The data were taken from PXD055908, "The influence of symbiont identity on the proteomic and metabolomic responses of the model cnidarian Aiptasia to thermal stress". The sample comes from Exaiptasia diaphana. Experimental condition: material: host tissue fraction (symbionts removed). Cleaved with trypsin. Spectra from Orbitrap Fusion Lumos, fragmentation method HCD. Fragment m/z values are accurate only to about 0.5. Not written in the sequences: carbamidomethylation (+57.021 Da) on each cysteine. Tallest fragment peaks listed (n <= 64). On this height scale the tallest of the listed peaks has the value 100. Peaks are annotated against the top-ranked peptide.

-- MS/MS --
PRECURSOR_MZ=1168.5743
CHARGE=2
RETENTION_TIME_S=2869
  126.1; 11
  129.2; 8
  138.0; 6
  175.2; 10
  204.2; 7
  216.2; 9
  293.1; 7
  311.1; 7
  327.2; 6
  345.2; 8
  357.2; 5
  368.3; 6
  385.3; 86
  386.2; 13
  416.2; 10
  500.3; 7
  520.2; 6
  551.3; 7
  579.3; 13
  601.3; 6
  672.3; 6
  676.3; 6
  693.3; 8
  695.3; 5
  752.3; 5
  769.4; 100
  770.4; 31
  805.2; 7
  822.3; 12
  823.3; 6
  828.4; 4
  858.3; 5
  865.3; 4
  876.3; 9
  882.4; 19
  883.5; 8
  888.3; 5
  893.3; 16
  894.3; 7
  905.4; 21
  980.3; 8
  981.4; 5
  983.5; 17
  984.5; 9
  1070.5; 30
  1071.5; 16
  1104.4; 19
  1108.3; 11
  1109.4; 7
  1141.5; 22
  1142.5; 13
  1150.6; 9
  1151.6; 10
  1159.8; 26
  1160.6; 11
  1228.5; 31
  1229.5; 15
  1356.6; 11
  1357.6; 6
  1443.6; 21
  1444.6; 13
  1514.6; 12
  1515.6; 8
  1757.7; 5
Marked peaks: 175.2 = y1+; 216.2 = b2+; 327.2 = b3-H2O+; 345.2 = b3+; 368.3 = y3-NH3+; 385.3 = y3+; 386.2 = y3+ 13C; 416.2 = b4+; 500.3 = y4+; 551.3 = a5+; 579.3 = b5+; 601.3 = y5+; 672.3 = y6+; 676.3 = b6-NH3+; 693.3 = b6+; 752.3 = y7-NH3+; 769.4 = y7+; 770.4 = y7+ 13C; 805.2 = b7-NH3+; 822.3 = b7+; 823.3 = b7+ 13C; 876.3 = b8-NH3+; 882.4 = y8+; 883.5 = y8+ 13C; 893.3 = b8+; 894.3 = b8+ 13C; 980.3 = b9+; 981.4 = b9+ 13C; 983.5 = y9+; 984.5 = y9+ 13C; 1070.5 = y10+; 1071.5 = y10+ 13C; 1108.3 = b10+; 1109.4 = b10+ 13C; 1141.5 = y11+; 1142.5 = y11+ 13C; 1159.8 = p-H2O++; 1228.5 = y12+; 1229.5 = y12+ 13C; 1356.6 = y13+; 1357.6 = y13+ 13C; 1443.6 = y14+; 1444.6 = y14+ 13C; 1514.6 = y15+; 1515.6 = y15+ 13C; 1757.7 = y17+
Rank 1: SKEAYNEASQSASTLPATDPIR
Confidence: 99%
Share of listed intensity explained: 82% | Cleavages seen: 19 of 21 | Observed mass: 2335.134 Da | Order not fixed by the main ion series: S1-K2, P20-I21